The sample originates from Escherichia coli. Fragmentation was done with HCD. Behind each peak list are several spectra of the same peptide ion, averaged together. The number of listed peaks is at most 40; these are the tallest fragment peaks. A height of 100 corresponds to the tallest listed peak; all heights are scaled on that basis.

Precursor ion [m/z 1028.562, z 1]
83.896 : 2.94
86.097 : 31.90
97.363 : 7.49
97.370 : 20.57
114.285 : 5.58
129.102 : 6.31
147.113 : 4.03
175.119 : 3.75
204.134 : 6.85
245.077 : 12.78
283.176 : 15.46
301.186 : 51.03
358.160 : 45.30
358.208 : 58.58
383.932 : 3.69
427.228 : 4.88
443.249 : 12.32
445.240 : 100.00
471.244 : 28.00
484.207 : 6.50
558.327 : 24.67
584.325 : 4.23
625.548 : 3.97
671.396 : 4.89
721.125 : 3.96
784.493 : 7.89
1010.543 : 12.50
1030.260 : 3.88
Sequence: EDLLISGPGK
Assignment confidence: 99%
Modifications: none | Elemental formula: C45H77N11O16 | Monoisotopic mass: 1027.5550 Da | Backbone bonds with an ion: 8 of 9 | Organism: Escherichia coli | Order not shown by the fragments: E1-D2
Ion assignments:
| m/z | ion |
|---|---|
| 86.097 | immonium L/I |
| 129.102 | y1-H2O |
| 147.113 | y1 |
| 204.134 | y2 |
| 245.077 | b2 |
| 283.176 | y3-H2O |
| 301.186 | y3 |
| 358.160 | b3 |
| 358.208 | y4 |
| 427.228 | y5-H2O |
| 443.249 | a4 |
| 445.240 | y5 |
| 471.244 | b4 |
| 558.327 | y6 |
| 584.325 | b5 |
| 784.493 | y8 |
| 1010.543 | precursor-H2O |